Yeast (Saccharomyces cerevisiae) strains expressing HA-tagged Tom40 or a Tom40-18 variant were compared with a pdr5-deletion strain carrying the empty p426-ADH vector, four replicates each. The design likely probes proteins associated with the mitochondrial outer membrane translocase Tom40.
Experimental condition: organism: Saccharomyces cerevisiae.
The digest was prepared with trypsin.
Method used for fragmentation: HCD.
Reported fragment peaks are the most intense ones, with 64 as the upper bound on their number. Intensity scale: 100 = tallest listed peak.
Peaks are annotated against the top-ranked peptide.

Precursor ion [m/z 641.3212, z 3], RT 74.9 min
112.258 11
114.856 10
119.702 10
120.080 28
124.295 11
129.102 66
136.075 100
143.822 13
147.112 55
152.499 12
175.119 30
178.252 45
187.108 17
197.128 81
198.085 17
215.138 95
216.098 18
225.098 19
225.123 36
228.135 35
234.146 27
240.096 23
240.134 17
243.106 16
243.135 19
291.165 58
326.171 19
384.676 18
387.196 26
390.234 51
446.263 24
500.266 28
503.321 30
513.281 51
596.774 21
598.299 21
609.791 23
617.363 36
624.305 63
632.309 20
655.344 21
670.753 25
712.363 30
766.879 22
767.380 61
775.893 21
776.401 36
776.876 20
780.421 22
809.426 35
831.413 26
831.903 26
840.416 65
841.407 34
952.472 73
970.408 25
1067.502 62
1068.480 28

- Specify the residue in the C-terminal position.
  Residue: lysine (K).

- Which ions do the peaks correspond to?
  {"147.112": "y1", "234.146": "y2", "291.165": "y3", "390.234": "y4", "503.321": "y5", "617.363": "y6", "780.421": "y7", "952.472": "y9", "1067.502": "y10", "598.299": "y11^2+", "775.893": "y14^2+", "840.416": "y15^2+", "243.135": "b2", "766.879": "b13^2+", "129.102": "y1-H2O", "187.108": "y4-NH3^2+", "767.380": "y14-NH3^2+", "831.413": "y15-H2O^2+", "831.903": "y15-NH3^2+", "225.123": "b2-H2O", "215.138": "a2", "228.135": "int NL", "243.106": "int QN", "136.075": "immonium Y"}

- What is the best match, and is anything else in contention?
  ELEQNLKDGDYNLVGSK
Probability correct: 0.99